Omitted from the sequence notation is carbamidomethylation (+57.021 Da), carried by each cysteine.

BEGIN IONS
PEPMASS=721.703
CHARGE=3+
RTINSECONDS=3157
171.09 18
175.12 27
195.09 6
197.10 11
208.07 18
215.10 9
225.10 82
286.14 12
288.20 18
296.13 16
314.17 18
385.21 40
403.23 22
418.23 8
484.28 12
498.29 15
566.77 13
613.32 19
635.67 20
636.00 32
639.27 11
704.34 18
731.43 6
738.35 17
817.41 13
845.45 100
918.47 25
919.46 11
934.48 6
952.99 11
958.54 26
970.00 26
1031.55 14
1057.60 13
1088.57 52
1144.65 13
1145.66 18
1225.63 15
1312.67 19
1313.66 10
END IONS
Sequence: SHADLDVLSHGLTLWDLDR (confidence 90%)
Molecular formula: C95H147N27O31 | Backbone bonds with an ion: 13 of 18 | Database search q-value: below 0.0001 | Organism: Amycolatopsis mediterranei | Neutral mass: 2162.087 Da
Ion assignments: 175.12 y(1), 403.23 y(3), 704.34 y(5), 817.41 y(6), 918.47 y(7), 1031.55 y(8), 1088.57 y(9), 1225.63 y(10), 613.32 y(10)++, 1312.67 y(11), 934.48 y(16)++, 970.00 y(17)++, 225.10 b(2), 296.13 b(3), 639.27 b(6), 738.35 b(7), 566.77 b(11)++, 197.10 a(2), 195.09 internal HG
Likely interfering peptide: VDVAVLPPFTDIR [z=2] - 215.10 b(2), 288.20 y(2), 314.17 b(3), 385.21 b(4), 484.28 b(5), 845.45 y(7), 958.54 y(8), 1057.60 y(9)

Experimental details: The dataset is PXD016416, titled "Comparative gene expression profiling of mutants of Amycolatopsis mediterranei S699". The origin of the sample is Amycolatopsis mediterranei S699. Recorded for this sample: material: cells. The protein sample was treated with trypsin for digestion. The instrument was Q Exactive.